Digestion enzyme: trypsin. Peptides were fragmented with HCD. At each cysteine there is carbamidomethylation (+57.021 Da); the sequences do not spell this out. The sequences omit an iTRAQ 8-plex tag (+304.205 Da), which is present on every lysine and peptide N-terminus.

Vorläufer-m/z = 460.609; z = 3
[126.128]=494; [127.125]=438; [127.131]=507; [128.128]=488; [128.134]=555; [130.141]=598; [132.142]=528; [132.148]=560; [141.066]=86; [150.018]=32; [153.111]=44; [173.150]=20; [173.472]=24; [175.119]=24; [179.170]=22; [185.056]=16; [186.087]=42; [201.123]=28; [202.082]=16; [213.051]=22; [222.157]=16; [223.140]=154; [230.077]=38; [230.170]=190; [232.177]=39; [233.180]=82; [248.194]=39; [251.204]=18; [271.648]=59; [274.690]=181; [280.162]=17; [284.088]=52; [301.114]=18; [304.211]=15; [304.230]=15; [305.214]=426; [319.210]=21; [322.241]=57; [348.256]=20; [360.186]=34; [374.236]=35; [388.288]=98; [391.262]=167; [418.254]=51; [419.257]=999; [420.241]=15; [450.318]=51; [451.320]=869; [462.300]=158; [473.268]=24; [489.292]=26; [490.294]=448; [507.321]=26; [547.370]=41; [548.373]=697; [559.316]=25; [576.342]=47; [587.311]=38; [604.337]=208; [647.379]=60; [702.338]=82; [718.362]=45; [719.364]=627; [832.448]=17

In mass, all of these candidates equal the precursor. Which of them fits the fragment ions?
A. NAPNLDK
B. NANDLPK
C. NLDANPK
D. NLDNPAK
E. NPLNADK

Answer: B

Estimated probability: 99%
Assigned peaks: 451.32 y(1); 548.37 y(2); 274.69 y(2)++; 419.26 b(1); 490.29 b(2); 604.34 b(3); 719.36 b(4); 832.45 b(5); 473.27 b(2)-NH3; 587.31 b(3)-NH3; 702.34 b(4)-NH3; 391.26 a(1); 462.30 a(2); 576.34 a(3); 186.09 int(AN); 202.08 int(ND-CO); 230.08 int(ND); 301.11 int(AND); 305.21 tag ion